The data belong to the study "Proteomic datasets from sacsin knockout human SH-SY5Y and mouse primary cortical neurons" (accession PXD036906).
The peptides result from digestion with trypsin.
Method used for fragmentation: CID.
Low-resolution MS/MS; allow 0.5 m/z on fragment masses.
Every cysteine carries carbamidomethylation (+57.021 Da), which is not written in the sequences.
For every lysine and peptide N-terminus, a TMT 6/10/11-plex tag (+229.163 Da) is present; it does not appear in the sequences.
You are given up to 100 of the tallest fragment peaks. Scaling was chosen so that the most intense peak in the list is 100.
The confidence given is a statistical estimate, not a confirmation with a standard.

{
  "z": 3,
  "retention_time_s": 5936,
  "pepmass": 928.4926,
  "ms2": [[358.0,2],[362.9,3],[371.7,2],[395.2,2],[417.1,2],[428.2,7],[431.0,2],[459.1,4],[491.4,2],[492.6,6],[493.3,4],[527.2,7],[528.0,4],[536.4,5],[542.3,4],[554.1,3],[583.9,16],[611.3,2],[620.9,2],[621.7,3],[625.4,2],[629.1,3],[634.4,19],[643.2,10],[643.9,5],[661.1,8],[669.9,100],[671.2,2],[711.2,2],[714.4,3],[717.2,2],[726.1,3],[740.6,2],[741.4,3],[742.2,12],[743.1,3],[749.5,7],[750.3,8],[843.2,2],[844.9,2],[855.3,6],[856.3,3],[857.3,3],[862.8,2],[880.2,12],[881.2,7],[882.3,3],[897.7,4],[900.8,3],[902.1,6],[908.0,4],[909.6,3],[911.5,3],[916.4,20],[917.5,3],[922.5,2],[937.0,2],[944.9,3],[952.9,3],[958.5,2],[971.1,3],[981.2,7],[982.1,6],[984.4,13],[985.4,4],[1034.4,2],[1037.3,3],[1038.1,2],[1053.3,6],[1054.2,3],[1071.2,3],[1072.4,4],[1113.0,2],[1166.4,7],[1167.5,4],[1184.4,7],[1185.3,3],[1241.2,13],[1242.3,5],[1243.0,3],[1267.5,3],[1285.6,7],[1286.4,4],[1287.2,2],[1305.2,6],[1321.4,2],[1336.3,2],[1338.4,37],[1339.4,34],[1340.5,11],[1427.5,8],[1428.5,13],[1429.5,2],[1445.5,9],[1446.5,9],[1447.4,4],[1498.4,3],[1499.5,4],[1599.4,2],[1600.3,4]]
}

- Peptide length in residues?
  It has 22 residues.

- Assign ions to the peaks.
  417.1: y3 | 554.1: y4 | 629.1: b4 | 643.2: b10++ | 661.1: y11-NH3++ or y11-H2O++ | 669.9: y11++ | 742.2: b5 | 743.1: b5 M+1 | 750.3: y12++ | 855.3: b6 | 856.3: b6 M+1 | 880.2: y7 | 881.2: y7 M+1 | 984.4: b7 | 985.4: b7 M+1 | 1241.2: y10 | 1242.3: y10 M+1 | 1267.5: b10-H2O | 1285.6: b10 | 1286.4: b10 M+1 | 1338.4: y11 | 1339.4: y11 M+1 | 1427.5: b11-H2O | 1428.5: b11-NH3 | 1429.5: b11-NH3 M+1 | 1445.5: b11 | 1446.5: b11 M+1 | 1498.4: y12

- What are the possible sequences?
  ALQSLLESLTCPPYTPTQHLER (confidence 99%)